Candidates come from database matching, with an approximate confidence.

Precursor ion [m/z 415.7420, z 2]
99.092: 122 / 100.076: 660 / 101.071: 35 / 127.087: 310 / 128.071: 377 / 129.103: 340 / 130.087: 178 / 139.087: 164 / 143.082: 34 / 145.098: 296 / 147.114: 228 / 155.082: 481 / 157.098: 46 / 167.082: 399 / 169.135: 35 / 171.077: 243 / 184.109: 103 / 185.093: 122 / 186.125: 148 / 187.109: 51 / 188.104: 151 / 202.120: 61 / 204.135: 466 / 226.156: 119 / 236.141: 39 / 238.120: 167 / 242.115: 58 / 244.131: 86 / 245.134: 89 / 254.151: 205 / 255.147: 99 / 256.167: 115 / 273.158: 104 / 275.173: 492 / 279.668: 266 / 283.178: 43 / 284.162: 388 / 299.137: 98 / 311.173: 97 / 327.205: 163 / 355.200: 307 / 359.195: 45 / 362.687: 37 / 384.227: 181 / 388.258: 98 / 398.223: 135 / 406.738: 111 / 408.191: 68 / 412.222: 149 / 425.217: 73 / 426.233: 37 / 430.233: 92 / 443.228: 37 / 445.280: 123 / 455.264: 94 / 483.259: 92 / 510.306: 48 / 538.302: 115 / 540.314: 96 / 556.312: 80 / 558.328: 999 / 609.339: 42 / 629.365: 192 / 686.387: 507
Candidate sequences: {"KGSSGIPGK": "strong"}
Molecular formula: C35H63N11O12 | Theoretical neutral mass: 829.4658 Da | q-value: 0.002 | Residues the ladder does not order: K1-G2, S4-P7
Identified fragments: 147.114 [y1]; 204.135 [y2]; 558.328 [y6]; 279.668 [y6++]; 186.125 [b2]; 273.158 [b3]; 129.103 [y1-H2O]; 130.087 [y1-NH3]; 187.109 [y2-NH3]; 283.178 [y3-H2O]; 284.162 [y3-NH3]; 540.314 [y6-H2O]; 255.147 [b3-H2O]; 609.339 [b7-H2O]; 406.738 [parent-H2O++]; 355.200 [internal SGIP]

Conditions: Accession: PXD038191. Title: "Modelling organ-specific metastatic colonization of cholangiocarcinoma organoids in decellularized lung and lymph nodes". Material from Homo sapiens was analysed. Decellularized scaffolds homogenized, reduced, alkylated, PNGase F and trypsin digested, C18 stage-tip desalted; nanoLC 90 min gradient, Orbitrap Fusion Lumos, HCD data-dependent acquisition, label-free. Experimental condition: material: decellularized lung tissue. The proteins had been digested by trypsin. Spectra from Orbitrap Fusion Lumos, fragmentation method HCD.